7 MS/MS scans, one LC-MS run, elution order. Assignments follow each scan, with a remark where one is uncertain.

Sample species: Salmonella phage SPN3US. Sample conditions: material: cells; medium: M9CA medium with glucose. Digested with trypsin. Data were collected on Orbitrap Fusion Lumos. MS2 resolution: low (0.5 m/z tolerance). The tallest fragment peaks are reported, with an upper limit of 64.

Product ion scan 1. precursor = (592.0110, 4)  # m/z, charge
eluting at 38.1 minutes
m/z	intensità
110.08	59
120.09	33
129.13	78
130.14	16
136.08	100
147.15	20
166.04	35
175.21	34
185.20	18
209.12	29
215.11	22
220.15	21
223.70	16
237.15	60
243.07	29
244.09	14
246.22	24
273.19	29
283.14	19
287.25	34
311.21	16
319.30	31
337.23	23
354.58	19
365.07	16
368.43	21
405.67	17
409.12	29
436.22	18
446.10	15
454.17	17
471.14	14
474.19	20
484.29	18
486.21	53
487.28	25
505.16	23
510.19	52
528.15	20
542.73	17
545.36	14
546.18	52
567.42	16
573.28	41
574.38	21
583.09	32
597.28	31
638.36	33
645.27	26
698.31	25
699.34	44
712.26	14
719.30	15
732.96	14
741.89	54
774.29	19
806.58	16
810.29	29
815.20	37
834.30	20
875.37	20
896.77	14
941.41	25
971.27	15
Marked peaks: 175.21 (y1 +R), 246.22 (y2 +A), 409.12 (y3 +Y), 510.19 (y4 +T), 638.36 (y5 +K), 810.29 (y7 +GD), 405.67 (y7^2), 454.17 (y8^2 +D[Dehydrated]), 583.09 (y11^2 +NGS), 698.31 (y13^2 +DD), 741.89 (y14^2 +S), 815.20 (y15^2 +F), 896.77 (y16^2 +Y), 237.15 (b2 +VH), 436.22 (b4 +AQ), 573.28 (b5 +H), 287.25 (b5^2), 719.30 (b6-NH3), 209.12 (a2), 110.08 (H immonium), 120.09 (F immonium), 136.08 (Y immonium)
Best candidate: VHAQHYFSDDNGSD[Dehydrated]GDKTYAR (moderate) / VHAQHYFSDDNGS[Dehydrated]DGDKTYAR (very low)

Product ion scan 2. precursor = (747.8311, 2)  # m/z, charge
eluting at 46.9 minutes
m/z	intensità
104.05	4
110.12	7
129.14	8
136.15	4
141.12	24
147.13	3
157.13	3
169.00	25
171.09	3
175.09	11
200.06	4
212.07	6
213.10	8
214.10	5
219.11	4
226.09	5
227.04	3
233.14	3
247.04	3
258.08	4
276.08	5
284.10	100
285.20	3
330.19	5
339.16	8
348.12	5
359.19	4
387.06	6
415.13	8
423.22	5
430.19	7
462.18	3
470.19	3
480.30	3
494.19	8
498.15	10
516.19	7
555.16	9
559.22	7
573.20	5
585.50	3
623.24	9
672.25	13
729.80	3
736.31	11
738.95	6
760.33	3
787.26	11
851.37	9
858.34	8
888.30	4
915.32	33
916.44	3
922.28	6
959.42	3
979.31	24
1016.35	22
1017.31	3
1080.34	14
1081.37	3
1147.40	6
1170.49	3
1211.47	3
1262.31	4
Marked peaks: 175.09 (y1 +R), 276.08 (y2 +T), 423.22 (y3 +M[Oxidation]), 494.19 (y4 +A), 623.24 (y5 +E), 736.31 (y6 +I), 851.37 (y7 +D), 979.31 (y9 +GA), 1080.34 (y10 +T), 1211.47 (y11 +M), 169.00 (b2 +[Delta:H(2)C(2)]-AA), 284.10 (b3 +D), 415.13 (b4 +M), 516.19 (b5 +T), 573.20 (b6 +G), 157.13 (y1-H2O), 258.08 (y2-H2O), 498.15 (b5-H2O), 555.16 (b6-H2O), 141.12 (a2), 387.06 (a4), 738.95 (precursor-H2O^2), 104.05 (M immonium), 1081.37 (y10 13C)
Best candidate: [Delta:H(2)C(2)]-AADMTGADIEAM[Oxidation]TR (high)
Intensity explained: 57%

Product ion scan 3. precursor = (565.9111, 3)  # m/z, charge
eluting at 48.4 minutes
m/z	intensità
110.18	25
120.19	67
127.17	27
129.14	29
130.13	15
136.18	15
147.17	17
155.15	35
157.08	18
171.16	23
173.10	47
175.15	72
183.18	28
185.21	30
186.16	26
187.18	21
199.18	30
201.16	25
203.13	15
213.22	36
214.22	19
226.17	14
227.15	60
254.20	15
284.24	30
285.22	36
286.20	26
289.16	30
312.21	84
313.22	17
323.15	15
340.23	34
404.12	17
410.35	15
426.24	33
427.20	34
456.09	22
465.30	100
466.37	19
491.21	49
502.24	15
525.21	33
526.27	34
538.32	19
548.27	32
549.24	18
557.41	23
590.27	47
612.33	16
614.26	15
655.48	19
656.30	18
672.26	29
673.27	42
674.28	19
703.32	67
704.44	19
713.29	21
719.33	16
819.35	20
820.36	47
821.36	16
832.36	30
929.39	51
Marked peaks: 175.15 (y1 +R), 312.21 (y2 +H), 427.20 (y3 +N[Deamidated]), 526.27 (y4 +V), 673.27 (y5 +F), 820.36 (y6 +F), 612.33 (y9^2 +C[Carbamidomethyl]DQ), 713.29 (y11^2 +NS), 201.16 (b2 +EA), 254.20 (b3-H2O), 173.10 (a2), 157.08 (y1-H2O or y2^2), 110.18 (H immonium), 120.19 (F immonium), 674.28 (y5 13C), 821.36 (y6 13C)
Best candidate: EAANSC[Carbamidomethyl]DQFFVN[Deamidated]HR (high)
Elemental formula: C71H102N22O25S | Intensity explained: 30%

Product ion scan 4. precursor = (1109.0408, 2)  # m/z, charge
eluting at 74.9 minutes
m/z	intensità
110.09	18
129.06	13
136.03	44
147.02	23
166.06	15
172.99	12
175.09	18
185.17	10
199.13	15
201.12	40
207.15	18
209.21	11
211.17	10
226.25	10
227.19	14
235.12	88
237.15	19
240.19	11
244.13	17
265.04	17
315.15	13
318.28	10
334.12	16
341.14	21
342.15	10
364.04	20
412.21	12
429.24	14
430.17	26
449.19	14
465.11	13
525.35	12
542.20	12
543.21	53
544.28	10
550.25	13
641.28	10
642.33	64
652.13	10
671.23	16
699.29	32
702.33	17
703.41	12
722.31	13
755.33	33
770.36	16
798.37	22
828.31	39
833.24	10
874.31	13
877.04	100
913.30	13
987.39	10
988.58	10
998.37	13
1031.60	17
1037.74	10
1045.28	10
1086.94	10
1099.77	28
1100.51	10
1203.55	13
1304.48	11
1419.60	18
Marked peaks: 147.02 (y1 +K), 430.17 (y4 +N[Ammonia-loss]AD), 543.21 (y5 +L), 642.33 (y6 +V), 755.33 (y7 +I), 1031.60 (y9 +YI), 1203.55 (y11 +GD), 1304.48 (y12 +T), 1419.60 (y13 +D), 828.31 (y15^2 +HV), 877.04 (y16^2 +P), 201.12 (b2 +AE), 364.04 (b3 +Y), 465.11 (b4 +T), 699.29 (b6 +PH), 798.37 (b7 +V), 913.30 (b8 +D), 129.06 (y1-H2O), 244.13 (y2-H2O), 315.15 (y3-H2O), 412.21 (y4-H2O), 172.99 (a2), 671.23 (a6), 770.36 (a7), 110.09 (H immonium), 136.03 (Y immonium)
Best candidate: AEYTPHVDTGDYIIVLN[Ammonia-loss]ADK (moderate)

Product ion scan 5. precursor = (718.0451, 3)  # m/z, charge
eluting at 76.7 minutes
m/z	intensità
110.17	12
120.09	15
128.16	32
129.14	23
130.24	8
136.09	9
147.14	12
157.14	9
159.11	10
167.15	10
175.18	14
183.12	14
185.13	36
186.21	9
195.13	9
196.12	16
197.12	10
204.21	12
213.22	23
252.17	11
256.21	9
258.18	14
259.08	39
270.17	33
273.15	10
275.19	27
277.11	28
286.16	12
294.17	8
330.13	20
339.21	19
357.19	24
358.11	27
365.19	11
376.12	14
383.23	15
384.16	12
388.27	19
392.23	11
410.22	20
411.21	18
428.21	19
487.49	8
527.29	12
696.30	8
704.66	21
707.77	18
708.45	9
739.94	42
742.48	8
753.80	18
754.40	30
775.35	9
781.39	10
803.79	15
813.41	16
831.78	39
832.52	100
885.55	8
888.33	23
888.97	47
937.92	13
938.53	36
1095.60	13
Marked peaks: 147.14 (y1 +K), 204.21 (y2 +G), 275.19 (y3 +A), 388.27 (y4 +I), 487.49 (y5 +V), 1095.60 (y11), 739.94 (y15^2), 813.41 (y16^2 +F), 270.17 (b2 +[Acetyl]-LN), 357.19 (b3 +S), 428.21 (b4 +A), 527.29 (b5 +V), 258.18 (y3-NH3), 252.17 (b2-H2O), 339.21 (b3-H2O), 410.22 (b4-H2O), 128.16 (a1), 754.40 (b7-NH3 or y7-NH3), 110.17 (H immonium), 120.09 (F immonium)
Best candidate: [Acetyl]-LNSAVFPSAQGGPLM[Oxidation]HVIAGK (high)
Elemental formula: C96H154N26O28S | Intensity explained: 32%

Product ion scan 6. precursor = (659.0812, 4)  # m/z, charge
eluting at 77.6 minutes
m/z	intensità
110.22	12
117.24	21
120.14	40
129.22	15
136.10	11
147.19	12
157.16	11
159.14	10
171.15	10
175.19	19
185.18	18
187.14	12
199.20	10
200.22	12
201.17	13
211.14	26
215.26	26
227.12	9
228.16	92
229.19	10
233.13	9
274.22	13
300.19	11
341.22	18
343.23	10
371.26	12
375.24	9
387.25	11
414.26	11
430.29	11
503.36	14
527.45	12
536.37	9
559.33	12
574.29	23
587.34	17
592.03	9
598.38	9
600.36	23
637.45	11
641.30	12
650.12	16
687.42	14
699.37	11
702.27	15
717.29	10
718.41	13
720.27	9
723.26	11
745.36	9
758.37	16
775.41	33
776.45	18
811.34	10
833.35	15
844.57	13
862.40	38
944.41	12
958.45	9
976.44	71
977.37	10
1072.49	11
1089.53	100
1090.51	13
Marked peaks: 175.19 (y1 +R), 430.29 (y4 +ALA), 559.33 (y5 +E), 687.42 (y6 +K), 723.26 (y19^3), 159.14 (b2 +TG), 650.12 (b6), 157.16 (y1-H2O), 228.16 (y2-H2O), 341.22 (y3-H2O), 745.36 (b7-H2O), 110.22 (H immonium), 120.14 (F immonium), 136.10 (Y immonium)
Best candidate: TGFC[Carbamidomethyl]ALLHYHLIEGMSDKEALAR via the M+1 peak (high)
Elemental formula: C116H182N32O34S2 | Intensity explained: 25% | Protein: DUF4376 domain-containing protein (SPN3US_0161, G5DEQ4) | Location: 42-64

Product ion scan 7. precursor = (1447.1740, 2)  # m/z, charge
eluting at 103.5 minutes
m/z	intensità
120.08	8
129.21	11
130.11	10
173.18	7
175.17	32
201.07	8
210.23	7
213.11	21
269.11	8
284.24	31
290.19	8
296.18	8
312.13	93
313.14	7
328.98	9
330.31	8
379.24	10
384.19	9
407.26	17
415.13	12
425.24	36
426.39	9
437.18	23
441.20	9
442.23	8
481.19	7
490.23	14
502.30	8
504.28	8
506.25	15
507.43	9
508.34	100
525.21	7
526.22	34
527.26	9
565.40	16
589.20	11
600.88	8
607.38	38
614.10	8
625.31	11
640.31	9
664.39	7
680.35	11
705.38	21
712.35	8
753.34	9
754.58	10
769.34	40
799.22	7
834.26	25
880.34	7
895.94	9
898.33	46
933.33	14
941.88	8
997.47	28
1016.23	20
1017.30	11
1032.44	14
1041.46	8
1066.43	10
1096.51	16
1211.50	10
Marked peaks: 175.17 (y1 +R), 290.19 (y2 +D), 437.18 (y3 +F), 565.40 (y4 +Q), 712.35 (y5 +M[Oxidation]), 769.34 (y6 +G), 898.33 (y7 +E), 997.47 (y8 +V), 1096.51 (y9 +V), 1211.50 (y10 +D), 213.11 (b2 +[Delta:H(2)C(2)]-EG), 312.13 (b3 +V), 425.24 (b4 +I), 526.22 (b5 +T), 625.31 (b6 +V), 880.34 (y7-H2O), 407.26 (b4-H2O), 508.34 (b5-H2O), 607.38 (b6-H2O), 1066.43 (b11-H2O), 284.24 (a3), 120.08 (F immonium), 426.39 (b4 13C), 527.26 (b5 13C)
Best candidate: [Delta:H(2)C(2)]-EGVITVEDGTGLQDELDVVEGM[Oxidation]QFDR (high)
Intensity explained: 61%